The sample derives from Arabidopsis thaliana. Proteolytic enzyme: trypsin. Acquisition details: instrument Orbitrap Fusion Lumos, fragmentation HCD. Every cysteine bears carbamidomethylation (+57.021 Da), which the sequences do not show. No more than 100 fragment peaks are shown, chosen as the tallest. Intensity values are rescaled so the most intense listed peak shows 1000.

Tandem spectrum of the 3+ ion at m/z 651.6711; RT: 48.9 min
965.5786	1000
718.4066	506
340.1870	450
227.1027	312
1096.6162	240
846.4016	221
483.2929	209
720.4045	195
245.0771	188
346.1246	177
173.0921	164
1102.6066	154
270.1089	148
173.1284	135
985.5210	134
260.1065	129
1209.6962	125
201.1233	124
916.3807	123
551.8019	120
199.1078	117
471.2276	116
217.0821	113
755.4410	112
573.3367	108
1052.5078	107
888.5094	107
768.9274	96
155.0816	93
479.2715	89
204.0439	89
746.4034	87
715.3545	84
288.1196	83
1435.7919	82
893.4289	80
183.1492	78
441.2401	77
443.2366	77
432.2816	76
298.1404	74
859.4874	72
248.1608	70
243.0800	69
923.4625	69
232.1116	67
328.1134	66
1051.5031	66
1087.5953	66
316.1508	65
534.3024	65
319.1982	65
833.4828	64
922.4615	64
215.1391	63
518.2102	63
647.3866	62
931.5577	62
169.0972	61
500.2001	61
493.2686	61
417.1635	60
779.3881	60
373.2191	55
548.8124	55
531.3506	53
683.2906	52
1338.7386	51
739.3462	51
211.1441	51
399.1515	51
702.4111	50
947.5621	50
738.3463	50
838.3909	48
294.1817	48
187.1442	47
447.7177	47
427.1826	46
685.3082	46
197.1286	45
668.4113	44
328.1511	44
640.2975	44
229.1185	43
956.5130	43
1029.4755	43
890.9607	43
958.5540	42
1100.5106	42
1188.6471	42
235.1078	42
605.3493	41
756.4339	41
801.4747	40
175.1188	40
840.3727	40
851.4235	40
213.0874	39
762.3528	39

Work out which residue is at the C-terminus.
K, that is, lysine.

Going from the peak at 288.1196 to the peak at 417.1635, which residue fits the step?
A residue mass of 129.0426, that of glutamate (E), matches the observed gap of 129.0439.

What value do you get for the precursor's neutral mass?
In daltons, 1951.991, from (m/z − 1.00728) × 3.

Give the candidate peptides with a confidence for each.
ATDETPELMPLSHVLATK, probability 0.99

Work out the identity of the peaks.
965.5786 is y9+ | 718.4066 is y13++ | 340.1870 is internal PEL | 1096.6162 is y10+ | 483.2929 is y9++ | 346.1246 is internal TDE | 173.0921 is b2+ | 270.1089 is b3-H2O+ | 1209.6962 is y11+ | 471.2276 is internal PELM | 755.4410 is y7+ | 768.9274 is y14++ | 155.0816 is b2-H2O+ | 288.1196 is b3+ | 1435.7919 is y13+ | 432.2816 is y4+ | 248.1608 is y2+ | 328.1134 is internal TDE-H2O | 534.3024 is internal PLSHV | 319.1982 is y3+ | 518.2102 is b5+ | 647.3866 is internal PLSHVL | 500.2001 is b5-H2O+ | 417.1635 is b4+ | 548.8124 is y10++ | 531.3506 is y5+ | 1338.7386 is y12+ | 399.1515 is b4-H2O+ | 947.5621 is y9-H2O+ | 668.4113 is y6+ | 328.1511 is internal ETP | 890.9607 is y16++ | 605.3493 is y11++

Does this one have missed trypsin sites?
Zero missed sites.

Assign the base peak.
m/z 965.5786 represents y9+, namely the last 9 residues (PLSHVLATK), charge 1+.

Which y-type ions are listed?
y2, y3, y4, y5, y6, y7, y9, y10, y11, y12, y13, y14 and y16.

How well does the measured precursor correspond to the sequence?
The error is -0.5 ppm, given a calculated m/z of 651.6714.